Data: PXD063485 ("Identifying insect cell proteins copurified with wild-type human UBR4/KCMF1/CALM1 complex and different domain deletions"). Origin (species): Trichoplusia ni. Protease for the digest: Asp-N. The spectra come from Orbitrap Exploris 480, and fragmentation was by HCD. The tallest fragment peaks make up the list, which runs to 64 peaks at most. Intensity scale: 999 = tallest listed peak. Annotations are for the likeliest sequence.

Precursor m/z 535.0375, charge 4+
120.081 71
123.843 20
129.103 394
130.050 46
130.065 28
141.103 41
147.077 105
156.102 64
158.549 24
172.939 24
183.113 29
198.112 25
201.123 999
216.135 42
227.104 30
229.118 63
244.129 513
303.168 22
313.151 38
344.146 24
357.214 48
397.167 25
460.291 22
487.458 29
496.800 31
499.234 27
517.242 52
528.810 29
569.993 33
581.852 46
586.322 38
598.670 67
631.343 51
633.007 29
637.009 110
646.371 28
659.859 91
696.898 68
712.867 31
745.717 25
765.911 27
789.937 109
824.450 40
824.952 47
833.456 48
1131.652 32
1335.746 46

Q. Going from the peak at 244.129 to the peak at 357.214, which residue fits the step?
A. The difference is 113.085, which corresponds to leucine or isoleucine (L/I), residue mass 113.084.

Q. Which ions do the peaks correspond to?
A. {"147.077": "y1", "244.129": "y2", "357.214": "y3", "496.800": "y8++", "581.852": "y10++", "646.371": "y11++", "696.898": "y12++", "789.937": "y13++", "598.670": "y15+++", "637.009": "y16+++", "229.118": "b2", "344.146": "b3", "130.050": "y1-NH3", "227.104": "y2-NH3", "201.123": "a2", "216.135": "int(SK)", "517.242": "int(DSKW)"}

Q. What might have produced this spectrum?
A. DIDSKWTEGIKEHIKLPQ
Estimated probability: 0.99

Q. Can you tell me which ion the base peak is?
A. The peak at m/z 201.123 belongs to a2, i.e. the first 2 residues (DI), charge 1+, minus CO.

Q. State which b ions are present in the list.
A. b2 and b3.